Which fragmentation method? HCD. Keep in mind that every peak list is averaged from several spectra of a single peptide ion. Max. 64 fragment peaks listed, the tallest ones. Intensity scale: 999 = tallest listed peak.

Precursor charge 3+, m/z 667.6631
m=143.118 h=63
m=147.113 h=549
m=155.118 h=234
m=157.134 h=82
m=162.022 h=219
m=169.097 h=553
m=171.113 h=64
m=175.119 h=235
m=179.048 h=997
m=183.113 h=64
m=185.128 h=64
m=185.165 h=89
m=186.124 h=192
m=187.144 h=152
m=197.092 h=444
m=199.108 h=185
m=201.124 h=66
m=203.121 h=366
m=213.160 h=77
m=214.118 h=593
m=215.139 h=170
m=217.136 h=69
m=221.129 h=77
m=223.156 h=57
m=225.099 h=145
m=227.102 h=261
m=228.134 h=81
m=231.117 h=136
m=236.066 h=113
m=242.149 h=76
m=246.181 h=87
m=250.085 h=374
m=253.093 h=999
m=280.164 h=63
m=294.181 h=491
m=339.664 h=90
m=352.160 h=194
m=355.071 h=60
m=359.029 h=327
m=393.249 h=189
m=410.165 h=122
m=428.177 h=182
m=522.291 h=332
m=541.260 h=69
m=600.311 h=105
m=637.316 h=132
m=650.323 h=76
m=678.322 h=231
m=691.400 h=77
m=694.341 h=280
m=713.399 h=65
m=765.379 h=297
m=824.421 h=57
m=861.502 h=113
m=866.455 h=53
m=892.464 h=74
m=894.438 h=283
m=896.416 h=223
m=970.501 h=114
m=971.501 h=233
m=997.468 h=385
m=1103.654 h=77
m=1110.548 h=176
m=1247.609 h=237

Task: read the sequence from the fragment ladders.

A neutral mass of 1999.967 Da follows from the precursor at m/z 667.6631 with charge 3+.

y ladder, read from the C-terminal end, beginning with water plus a proton (19.018):
y1 147.113: +128.095 = K
y2 294.181: +147.068 = F
y3 393.249: +99.068 = V
y4 522.291: +129.042 = E
y5 637.316: +115.025 = possibly D
y6 694.341: +57.025 = G
y7 765.379: +71.038 = A
y8 896.416: +131.037 = M
y9 997.468: +101.052 = T
y10 1110.548: +113.080 = L/I
y11 1247.609: +137.061 = H
Last y -> MH+ (whole peptide): 753.37 = a gap that this step does not resolve

Partial sequence: [753.37]HLTMAG[115.025]EVFK. Any L could be I.

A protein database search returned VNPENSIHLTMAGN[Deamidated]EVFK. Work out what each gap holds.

- VNPENSI: calculated 753.366, observed 753.37
- N[Deamidated]: calculated 115.027, observed 115.025
Peptide mass: 1999.967 Da (calculated).

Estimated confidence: very strong, 99%
Marked peaks:
b2	214.118
y1	147.113
y2	294.181
b2-NH3	197.092
y9	997.468
y4	522.291
y7	765.379
y16^2	894.438
y6	694.341
y11	1247.609
int(PENSIH)	678.322
y8	896.416
a2	186.124
y3	393.249
int(PENS)	428.177
y10	1110.548
y5	637.316
int(PENSI)	541.260